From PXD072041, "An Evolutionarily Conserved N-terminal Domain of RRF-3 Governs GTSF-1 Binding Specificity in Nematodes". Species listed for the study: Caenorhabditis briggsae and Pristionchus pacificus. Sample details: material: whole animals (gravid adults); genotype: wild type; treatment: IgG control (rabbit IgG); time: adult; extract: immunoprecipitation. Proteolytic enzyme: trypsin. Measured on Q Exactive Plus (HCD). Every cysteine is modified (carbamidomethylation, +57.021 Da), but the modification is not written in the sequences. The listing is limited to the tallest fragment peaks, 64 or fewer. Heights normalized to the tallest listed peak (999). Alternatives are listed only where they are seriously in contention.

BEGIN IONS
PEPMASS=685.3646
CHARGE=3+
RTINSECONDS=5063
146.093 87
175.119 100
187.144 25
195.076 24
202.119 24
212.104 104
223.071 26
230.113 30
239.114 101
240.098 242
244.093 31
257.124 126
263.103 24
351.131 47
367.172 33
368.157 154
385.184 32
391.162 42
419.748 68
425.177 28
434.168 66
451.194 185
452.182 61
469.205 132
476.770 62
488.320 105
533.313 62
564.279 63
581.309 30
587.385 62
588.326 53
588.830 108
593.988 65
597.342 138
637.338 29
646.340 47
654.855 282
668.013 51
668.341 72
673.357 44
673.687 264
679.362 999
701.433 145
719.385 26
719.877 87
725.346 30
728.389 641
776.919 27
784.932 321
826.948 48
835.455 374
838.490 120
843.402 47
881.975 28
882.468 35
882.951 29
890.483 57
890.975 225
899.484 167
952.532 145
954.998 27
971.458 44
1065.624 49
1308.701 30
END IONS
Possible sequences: {"QQQTLFDQLNHNVSLLR": "99%"}
Chemical formula: C89H144N28O28
Precursor error: +0.7 ppm
Share of listed intensity explained: 81%
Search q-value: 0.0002
Protein: Vab-10 (WBGene00097822, A0A2A6BT21)
Residues: 1736-1752
Measured neutral mass: 2053.072 Da
Order not fixed by the main ion series: S14-L16
Fragment matches:
175.12  y1
202.12  int. QT-CO
212.10  int. QT-H2O
230.11  int. QT
239.11  b2-H2O
240.10  b2-NH3
244.09  int. DQ
257.12  b2
263.10  int. FD
367.17  b3-H2O
368.16  b3-NH3
385.18  b3
391.16  int. FDQ
419.75  y7++
469.21  b4-NH3
476.77  y8++
488.32  y4
533.31  y9++
581.31  b5-H2O
587.39  y5
588.83  y10-NH3++
597.34  y10++
646.34  y11-NH3++
654.86  y11++
679.36  p-H2O+++
701.43  y6
719.39  y12-H2O++
719.88  y12-NH3++
725.35  b12-H2O++
728.39  y12++
784.93  y13++
826.95  y14-NH3++
835.46  y14++
838.49  y7
843.40  b7-H2O
890.48  y15-H2O++
890.98  y15-NH3++
899.48  y15++
952.53  y8
955.00  y16-NH3++
971.46  b8-H2O
1065.62  y9
1308.70  y11